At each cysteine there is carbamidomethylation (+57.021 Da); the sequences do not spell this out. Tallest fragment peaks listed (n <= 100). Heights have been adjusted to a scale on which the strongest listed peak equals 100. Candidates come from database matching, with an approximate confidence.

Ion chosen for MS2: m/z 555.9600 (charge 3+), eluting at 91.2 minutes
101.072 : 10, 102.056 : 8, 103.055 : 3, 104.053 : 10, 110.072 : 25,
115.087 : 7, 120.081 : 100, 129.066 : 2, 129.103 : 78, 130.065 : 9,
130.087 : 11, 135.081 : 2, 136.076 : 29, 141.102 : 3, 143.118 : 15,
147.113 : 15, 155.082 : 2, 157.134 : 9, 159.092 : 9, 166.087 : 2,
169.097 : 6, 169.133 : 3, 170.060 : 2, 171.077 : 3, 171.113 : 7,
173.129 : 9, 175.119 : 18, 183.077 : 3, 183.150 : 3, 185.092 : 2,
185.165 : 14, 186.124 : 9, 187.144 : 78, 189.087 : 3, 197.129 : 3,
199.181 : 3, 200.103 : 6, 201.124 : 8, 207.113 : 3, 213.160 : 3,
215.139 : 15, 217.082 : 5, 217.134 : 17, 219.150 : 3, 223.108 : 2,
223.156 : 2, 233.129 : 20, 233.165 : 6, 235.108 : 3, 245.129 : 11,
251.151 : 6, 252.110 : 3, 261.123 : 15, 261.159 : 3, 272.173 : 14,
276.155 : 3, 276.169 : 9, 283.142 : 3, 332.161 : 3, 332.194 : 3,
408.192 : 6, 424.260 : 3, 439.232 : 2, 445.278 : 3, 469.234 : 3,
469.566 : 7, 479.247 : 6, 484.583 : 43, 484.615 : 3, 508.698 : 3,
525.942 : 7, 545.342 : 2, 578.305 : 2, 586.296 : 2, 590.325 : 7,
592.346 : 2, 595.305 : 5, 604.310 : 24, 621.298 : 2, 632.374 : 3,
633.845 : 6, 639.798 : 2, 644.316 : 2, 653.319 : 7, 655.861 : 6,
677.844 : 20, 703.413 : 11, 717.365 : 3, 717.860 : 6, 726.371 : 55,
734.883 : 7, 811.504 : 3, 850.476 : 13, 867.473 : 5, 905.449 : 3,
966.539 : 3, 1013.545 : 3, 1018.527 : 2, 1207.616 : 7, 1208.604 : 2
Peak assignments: 147.113 -> y1 +K, 276.155 -> y2 +E, 545.342 -> y4 +RL, 632.374 -> y5 +S, 1207.616 -> y10, 604.310 -> y10++, 677.844 -> y11++ +F, 726.371 -> y12++ +P, 484.583 -> y12+++, 215.139 -> b2 +TL, 129.103 -> y1-H2O, 130.087 -> y1-NH3, 595.305 -> y10-H2O++, 717.365 -> y12-H2O++, 717.860 -> y12-NH3++, 197.129 -> b2-H2O, 187.144 -> a2, 332.161 -> internal PFS, 102.056 -> Imm-E, 120.081 -> Imm-F
First choice: TLPFSNTCISRLEK
Confidence: almost certain, 99%
Modifications: only the fixed ones
Formula: C72H120N20O23S
Error: +1.5 ppm
Organism: Homo sapiens
Neutral mass: 1664.858 Da
Order taken from the database: T1-L2, S5-I9, R11-L12

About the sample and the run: The sample originates from Homo sapiens. Recorded for this sample: strain: K562; material: cytoplasmic fraction; extract: total protein; method: nanoLC-MS/MS Q Exactive Plus, data-dependent. Proteins were proteolysed with trypsin. Peptides were fragmented with HCD.